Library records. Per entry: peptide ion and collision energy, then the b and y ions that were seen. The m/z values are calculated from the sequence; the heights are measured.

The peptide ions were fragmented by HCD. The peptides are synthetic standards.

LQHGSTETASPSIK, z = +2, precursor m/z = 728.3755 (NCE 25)
Mz:147.113 rel_int:2 assignment:y1+
Mz:242.150 rel_int:8 assignment:b2+
Mz:379.209 rel_int:14 assignment:b3+
Mz:436.230 rel_int:2 assignment:b4+
Mz:444.282 rel_int:8 assignment:y4+
Mz:523.262 rel_int:2 assignment:b5+
Mz:531.314 rel_int:4 assignment:y5+
Mz:602.351 rel_int:1 assignment:y6+
Mz:607.804 rel_int:100 assignment:y12++
Mz:671.833 rel_int:4 assignment:y13++
Mz:703.398 rel_int:2 assignment:y7+
Mz:753.353 rel_int:2 assignment:b7+
Mz:832.441 rel_int:2 assignment:y8+
Mz:925.437 rel_int:1 assignment:b9+
Mz:933.489 rel_int:4 assignment:y9+
Mz:1012.469 rel_int:5 assignment:b10+
Mz:1020.521 rel_int:5 assignment:y10+
Mz:1077.542 rel_int:18 assignment:y11+
Mz:1196.554 rel_int:1 assignment:b12+
Mz:1214.601 rel_int:14 assignment:y12+
Mz:1309.638 rel_int:1 assignment:b13+

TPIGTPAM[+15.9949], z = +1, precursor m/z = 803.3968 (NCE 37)
Mz:166.053 rel_int:43 assignment:y1+
Mz:199.108 rel_int:23 assignment:b2+
Mz:237.090 rel_int:43 assignment:y2+
Mz:312.192 rel_int:11 assignment:b3+
Mz:334.143 rel_int:100 assignment:y3+
Mz:369.213 rel_int:30 assignment:b4+
Mz:435.191 rel_int:6 assignment:y4+
Mz:470.261 rel_int:10 assignment:b5+
Mz:638.351 rel_int:2 assignment:b7+
Mz:702.349 rel_int:1 assignment:y7+

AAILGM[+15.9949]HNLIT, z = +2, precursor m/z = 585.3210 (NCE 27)
Mz:120.066 rel_int:21 assignment:y1+
Mz:143.081 rel_int:13 assignment:b2+
Mz:233.150 rel_int:25 assignment:y2+
Mz:256.166 rel_int:69 assignment:b3+
Mz:369.250 rel_int:15 assignment:b4+
Mz:412.708 rel_int:27 assignment:b8++
Mz:426.271 rel_int:2 assignment:b5+
Mz:457.742 rel_int:3 assignment:y8++
Mz:469.250 rel_int:85 assignment:b9++
Mz:514.284 rel_int:4 assignment:y9++
Mz:525.792 rel_int:5 assignment:b10++
Mz:597.336 rel_int:8 assignment:y5+
Mz:710.365 rel_int:1 assignment:b7+
Mz:744.371 rel_int:2 assignment:y6+
Mz:801.392 rel_int:24 assignment:y7+
Mz:824.408 rel_int:26 assignment:b8+
Mz:914.476 rel_int:20 assignment:y8+
Mz:937.492 rel_int:100 assignment:b9+
Mz:1027.560 rel_int:4 assignment:y9+
Mz:1050.576 rel_int:13 assignment:b10+